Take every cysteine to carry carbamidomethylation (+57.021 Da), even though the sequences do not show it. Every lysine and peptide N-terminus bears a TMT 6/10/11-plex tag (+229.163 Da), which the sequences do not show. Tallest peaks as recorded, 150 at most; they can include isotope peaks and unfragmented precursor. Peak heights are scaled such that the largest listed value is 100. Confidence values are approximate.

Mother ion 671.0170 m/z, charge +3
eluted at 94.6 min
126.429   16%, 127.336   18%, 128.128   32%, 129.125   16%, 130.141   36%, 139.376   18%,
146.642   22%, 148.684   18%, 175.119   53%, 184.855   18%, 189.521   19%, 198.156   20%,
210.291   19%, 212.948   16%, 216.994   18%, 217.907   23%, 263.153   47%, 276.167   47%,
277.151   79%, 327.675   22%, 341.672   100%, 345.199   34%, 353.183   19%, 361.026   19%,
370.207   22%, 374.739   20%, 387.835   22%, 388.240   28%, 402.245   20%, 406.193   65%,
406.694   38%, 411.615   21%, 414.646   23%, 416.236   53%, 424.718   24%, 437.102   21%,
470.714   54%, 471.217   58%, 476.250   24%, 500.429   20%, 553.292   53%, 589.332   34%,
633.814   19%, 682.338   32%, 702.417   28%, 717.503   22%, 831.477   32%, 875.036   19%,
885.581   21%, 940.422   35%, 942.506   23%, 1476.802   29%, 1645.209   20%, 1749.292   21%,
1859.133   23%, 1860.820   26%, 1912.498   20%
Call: DAHEEEIQQILAETR
Conf.: very strong
Runners-up: none
Mods: only the fixed ones
Elemental formula: C82[13C]4H140N23[15N]O31
Monoisotopic mass: 2010.0221 Da
Intensity explained: 54%
Cleavages seen: 11 of 14
Species: Mus musculus
Matched peaks:
reporter ion: 128.128
reporter ion: 129.125
reporter ion: 130.141
y1+: 175.119
y2+: 276.167
b3++: 277.151
b4++: 341.672
b1+: 345.199
int. IQQ: 370.207
a2+: 388.240
b5++: 406.193
b5++ M+1: 406.694
b2+: 416.236
b6++: 470.714
b6++ M+1: 471.217
y4+: 476.250
b3+: 553.292
y5+: 589.332
b4+: 682.338
y6+: 702.417
b6+: 940.422

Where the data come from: The sample originates from Mus musculus. Experimental condition: material: spinal cord, Triton X-100 insoluble fraction; extract: 0.5% Triton X-100 insoluble fraction. Digestion of the proteins employed trypsin. Mass spectrometer used: Orbitrap Fusion Lumos.